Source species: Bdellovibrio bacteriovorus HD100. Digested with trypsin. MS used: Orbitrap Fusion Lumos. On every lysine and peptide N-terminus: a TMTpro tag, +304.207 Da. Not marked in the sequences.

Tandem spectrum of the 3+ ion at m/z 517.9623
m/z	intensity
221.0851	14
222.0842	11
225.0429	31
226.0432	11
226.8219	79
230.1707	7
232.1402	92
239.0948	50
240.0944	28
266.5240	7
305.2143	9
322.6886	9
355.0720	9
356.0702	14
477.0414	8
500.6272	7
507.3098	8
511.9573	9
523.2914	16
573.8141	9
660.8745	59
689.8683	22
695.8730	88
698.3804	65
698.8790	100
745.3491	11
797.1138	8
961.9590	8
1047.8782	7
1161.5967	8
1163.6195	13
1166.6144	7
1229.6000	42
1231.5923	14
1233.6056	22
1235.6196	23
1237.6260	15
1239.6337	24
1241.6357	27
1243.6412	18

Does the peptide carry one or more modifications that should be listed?
No reportable modification.

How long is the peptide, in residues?
Length: 8 residues.

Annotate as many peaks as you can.
| m/z | ion |
|---|---|
| 232.14 | y2 +GR |
| 523.29 | y6²⁺ |
| 573.81 | y7²⁺ +T |
| 507.31 | b2 +TT |
| 322.69 | b3²⁺ +H |
| 660.87 | b6²⁺ +EKD |
| 511.96 | parent-H2O³⁺ |
| 305.21 | cleaved tag |

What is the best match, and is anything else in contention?
TTHEKDGR 90%

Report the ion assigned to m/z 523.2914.
The identity of the m/z 523.2914 peak is y6²⁺: the last 6 residues (HEKDGR), charge 2+.

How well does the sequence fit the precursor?
We calculate m/z 517.9627, so the error is -0.7 ppm.

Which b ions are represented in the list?
b2, b3 and b6.

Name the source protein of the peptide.
Transcriptional regulator, MarR family (Bd0646, Q6MQ39), residues 115 to 122.